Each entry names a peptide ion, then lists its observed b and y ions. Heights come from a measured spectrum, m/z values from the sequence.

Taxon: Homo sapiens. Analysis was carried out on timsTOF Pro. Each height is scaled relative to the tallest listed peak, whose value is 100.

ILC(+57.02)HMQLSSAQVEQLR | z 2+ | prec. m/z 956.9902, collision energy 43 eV
• 387.206: I = 33 b3
• 524.265: I = 48 b4
• 545.304: I = 100 y4
• 655.305: I = 92 b5
• 772.431: I = 49 y6
• 783.364: I = 74 b6
• 896.448: I = 84 b7
• 930.500: I = 85 y8
• 1017.532: I = 46 y9
• 1130.616: I = 75 y10
• 1141.549: I = 61 b10
• 1258.675: I = 69 y11

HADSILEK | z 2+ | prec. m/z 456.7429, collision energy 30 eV
• 276.155: I = 31 y2
• 324.130: I = 45 b3
• 389.239: I = 46 y3
• 411.162: I = 46 b4
• 502.324: I = 98 y4
• 524.246: I = 51 b5
• 589.356: I = 58 y5
• 637.330: I = 19 b6
• 704.383: I = 38 y6
• 766.373: I = 100 b7
• 775.420: I = 49 y7

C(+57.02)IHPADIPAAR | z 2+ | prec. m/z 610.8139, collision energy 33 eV
• 274.122: I = 39 b2
• 411.181: I = 66 b3
• 713.394: I = 53 y7
• 807.382: I = 24 b7
• 810.447: I = 100 y8

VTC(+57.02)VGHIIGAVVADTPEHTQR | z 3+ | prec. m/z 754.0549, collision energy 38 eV
• 384.193: I = 47 y6++
• 384.197: I = 51 b7++
• 404.225: I = 53 y3
• 434.717: I = 53 y7++
• 492.231: I = 40 y8++
• 504.768: I = 71 b10++
• 517.244: I = 37 b5
• 527.749: I = 68 y9++
• 541.284: I = 47 y4
• 554.303: I = 39 b11++
• 577.283: I = 4 y10++
• 603.837: I = 5 b12++
• 654.303: I = 64 b6
• 670.327: I = 44 y5
• 690.847: I = 100 y13++
• 696.869: I = 43 b14++
• 747.389: I = 45 y14++
• 747.393: I = 34 b15++
• 767.379: I = 40 y6
• 767.387: I = 44 b7
• 868.427: I = 30 y7
• 872.460: I = 23 y16++
• 880.471: I = 26 b8
• 900.971: I = 56 y17++
• 937.492: I = 17 b9
• 979.494: I = 35 b19++
• 983.454: I = 48 y8
• 1008.530: I = 33 b10
• 1054.491: I = 49 y9
• 1107.598: I = 17 b11
• 1153.560: I = 22 y10
• 1206.666: I = 4 b12
• 1277.703: I = 35 b13
• 1380.687: I = 35 y13
• 1392.730: I = 20 b14

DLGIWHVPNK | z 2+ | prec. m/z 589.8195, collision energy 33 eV
• 229.118: I = 25 b2
• 261.156: I = 26 y2
• 286.140: I = 29 b3
• 358.208: I = 96 y3
• 399.224: I = 32 b4
• 457.277: I = 57 y4
• 585.303: I = 24 b5
• 594.336: I = 62 y5
• 722.362: I = 53 b6
• 780.415: I = 100 y6
• 821.430: I = 50 b7
• 893.499: I = 22 y7
• 918.483: I = 11 b8
• 950.521: I = 62 y8
• 1032.526: I = 9 b9
• 1063.605: I = 17 y9

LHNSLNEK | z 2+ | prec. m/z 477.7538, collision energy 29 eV
• 251.150: I = 32 b2
• 276.155: I = 96 y2
• 365.193: I = 58 b3
• 390.198: I = 37 y3
• 452.225: I = 45 b4
• 503.282: I = 40 y4
• 565.309: I = 37 b5
• 590.314: I = 27 y5
• 679.352: I = 39 b6
• 704.357: I = 77 y6
• 808.395: I = 21 b7
• 841.416: I = 100 y7

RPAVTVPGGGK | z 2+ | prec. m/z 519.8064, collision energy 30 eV
• 204.134: I = 47 y2
• 261.156: I = 37 y3
• 318.177: I = 46 y4
• 325.198: I = 75 b3
• 415.230: I = 100 y5
• 424.267: I = 38 b4
• 525.314: I = 93 b5
• 615.346: I = 41 y7
• 624.383: I = 67 b6
• 714.414: I = 53 y8
• 778.457: I = 71 b8
• 785.452: I = 24 y9
• 835.478: I = 17 b9
• 882.504: I = 67 y10
• 892.500: I = 15 b10